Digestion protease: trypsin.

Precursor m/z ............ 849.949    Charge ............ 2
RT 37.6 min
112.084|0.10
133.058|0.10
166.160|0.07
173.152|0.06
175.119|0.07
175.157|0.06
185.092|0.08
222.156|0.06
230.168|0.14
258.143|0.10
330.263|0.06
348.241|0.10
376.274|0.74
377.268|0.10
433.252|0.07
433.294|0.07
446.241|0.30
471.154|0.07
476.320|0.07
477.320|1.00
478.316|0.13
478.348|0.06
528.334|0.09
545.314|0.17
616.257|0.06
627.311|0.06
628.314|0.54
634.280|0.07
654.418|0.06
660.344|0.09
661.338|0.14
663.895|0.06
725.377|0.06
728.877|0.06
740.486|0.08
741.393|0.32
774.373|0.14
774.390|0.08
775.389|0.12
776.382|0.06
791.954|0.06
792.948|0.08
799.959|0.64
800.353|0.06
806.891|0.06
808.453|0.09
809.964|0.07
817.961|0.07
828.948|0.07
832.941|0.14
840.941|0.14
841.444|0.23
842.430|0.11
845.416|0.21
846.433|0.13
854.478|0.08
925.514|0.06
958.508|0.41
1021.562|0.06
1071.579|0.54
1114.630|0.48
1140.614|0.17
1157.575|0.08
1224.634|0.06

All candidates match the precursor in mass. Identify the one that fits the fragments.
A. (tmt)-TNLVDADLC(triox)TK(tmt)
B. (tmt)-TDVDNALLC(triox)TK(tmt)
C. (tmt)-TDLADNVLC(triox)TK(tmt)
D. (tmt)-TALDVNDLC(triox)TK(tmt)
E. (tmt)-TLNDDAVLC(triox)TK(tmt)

Answer B: (tmt)-TDVDNALLC(triox)TK(tmt).

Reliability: 90%
Peak identities: 230.168 [tag ion]; 376.274 [y1]; 446.241 [b2]; 477.320 [y2]; 545.314 [b3]; 628.314 [y3]; 660.344 [b4]; 741.393 [y4]; 774.390 [b5]; 840.941 [prec-H2O++]; 841.444 [prec-NH3++]; 845.416 [b6]; 854.478 [y5]; 925.514 [y6]; 958.508 [b7]; 1021.562 [y7-H2O]; 1071.579 [b8]